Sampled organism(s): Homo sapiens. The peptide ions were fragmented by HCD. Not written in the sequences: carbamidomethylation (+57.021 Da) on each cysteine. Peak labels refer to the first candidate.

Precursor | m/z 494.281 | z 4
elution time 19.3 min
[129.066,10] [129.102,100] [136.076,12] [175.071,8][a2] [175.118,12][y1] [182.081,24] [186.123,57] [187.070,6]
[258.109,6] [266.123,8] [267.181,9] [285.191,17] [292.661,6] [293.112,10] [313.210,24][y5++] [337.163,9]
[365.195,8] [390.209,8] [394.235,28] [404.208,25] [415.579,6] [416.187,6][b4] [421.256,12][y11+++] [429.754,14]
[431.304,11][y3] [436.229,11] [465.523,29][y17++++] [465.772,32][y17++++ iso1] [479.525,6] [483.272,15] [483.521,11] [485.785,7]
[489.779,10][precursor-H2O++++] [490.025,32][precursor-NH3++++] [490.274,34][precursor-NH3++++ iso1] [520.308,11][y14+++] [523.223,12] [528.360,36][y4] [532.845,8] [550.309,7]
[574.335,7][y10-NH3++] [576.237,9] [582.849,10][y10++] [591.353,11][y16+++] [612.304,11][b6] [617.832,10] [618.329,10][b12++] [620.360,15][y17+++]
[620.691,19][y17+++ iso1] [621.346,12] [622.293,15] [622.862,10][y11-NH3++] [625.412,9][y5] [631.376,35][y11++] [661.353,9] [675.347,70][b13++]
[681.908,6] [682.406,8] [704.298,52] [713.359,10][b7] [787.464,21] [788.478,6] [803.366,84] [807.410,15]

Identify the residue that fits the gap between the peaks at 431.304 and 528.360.
Measured gap 97.056 versus residue mass 97.053: a match to proline (P).

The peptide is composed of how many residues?
18 residues long.

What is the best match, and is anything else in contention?
N[Deamidated]SGRPVTPPRTANPPKKR
Match confidence: secure